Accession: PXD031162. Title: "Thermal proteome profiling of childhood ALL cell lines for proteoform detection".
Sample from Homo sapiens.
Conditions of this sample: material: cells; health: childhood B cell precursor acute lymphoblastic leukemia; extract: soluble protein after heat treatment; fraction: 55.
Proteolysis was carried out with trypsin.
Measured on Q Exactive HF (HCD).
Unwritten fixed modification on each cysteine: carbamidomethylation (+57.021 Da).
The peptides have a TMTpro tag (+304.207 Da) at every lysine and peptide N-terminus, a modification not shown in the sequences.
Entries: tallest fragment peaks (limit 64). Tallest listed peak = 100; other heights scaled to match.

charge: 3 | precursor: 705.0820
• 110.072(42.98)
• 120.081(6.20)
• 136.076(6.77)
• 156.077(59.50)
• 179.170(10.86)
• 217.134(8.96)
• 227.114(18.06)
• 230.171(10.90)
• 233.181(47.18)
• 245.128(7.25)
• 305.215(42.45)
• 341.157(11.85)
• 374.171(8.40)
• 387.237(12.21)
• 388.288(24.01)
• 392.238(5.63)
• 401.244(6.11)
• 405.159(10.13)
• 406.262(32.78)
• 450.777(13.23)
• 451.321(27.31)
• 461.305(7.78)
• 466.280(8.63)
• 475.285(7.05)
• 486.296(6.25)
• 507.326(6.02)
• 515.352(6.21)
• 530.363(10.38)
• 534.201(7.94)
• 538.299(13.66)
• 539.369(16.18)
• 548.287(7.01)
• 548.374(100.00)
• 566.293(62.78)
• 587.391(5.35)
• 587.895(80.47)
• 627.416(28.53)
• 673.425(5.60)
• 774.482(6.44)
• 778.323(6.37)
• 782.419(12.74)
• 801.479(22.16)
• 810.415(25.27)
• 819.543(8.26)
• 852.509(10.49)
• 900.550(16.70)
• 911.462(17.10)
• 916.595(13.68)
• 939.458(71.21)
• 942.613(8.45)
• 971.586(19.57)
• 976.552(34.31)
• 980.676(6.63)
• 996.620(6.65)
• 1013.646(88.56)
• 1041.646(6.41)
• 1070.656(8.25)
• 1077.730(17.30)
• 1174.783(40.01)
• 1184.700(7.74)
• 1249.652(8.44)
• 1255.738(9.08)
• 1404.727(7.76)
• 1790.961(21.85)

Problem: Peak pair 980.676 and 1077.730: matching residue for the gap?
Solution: A residue mass of 97.053, that of proline (P), matches the observed gap of 97.054.

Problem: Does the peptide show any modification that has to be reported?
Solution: Nope.

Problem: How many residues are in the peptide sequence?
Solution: The peptide is 10 residues long.

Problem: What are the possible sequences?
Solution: TCPFEPPKPK
Confidence: 99%
Alternatives: none close

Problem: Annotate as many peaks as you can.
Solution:
* 451.321 = y1
* 548.374 = y2
* 980.676 = y3
* 1077.730 = y4
* 539.369 = y4^2
* 1174.783 = y5
* 587.895 = y5^2
* 774.482 = y8^2
* 406.262 = b1
* 566.293 = b2
* 810.415 = b4
* 939.458 = b5
* 530.363 = y2-H2O
* 548.287 = b2-H2O
* 538.299 = a2
* 782.419 = a4
* 911.462 = a5
* 374.171 = int PFE
* 405.159 = int CPF
* 534.201 = int CPFE
* 627.416 = int PPK
* 120.081 = immonium F
* 305.215 = intact tag

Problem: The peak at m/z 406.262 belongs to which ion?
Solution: The ion b1 gives the peak at m/z 406.262; it corresponds to the first residue (T), charge 1+.

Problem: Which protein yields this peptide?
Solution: T-complex protein 1 subunit epsilon (CCT5, P48643), residues 252 to 261.

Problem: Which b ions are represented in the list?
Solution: b1, b2, b4 and b5.

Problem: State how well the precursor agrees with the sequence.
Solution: The calculated value is m/z 705.0814, and the resulting error is +0.9 ppm.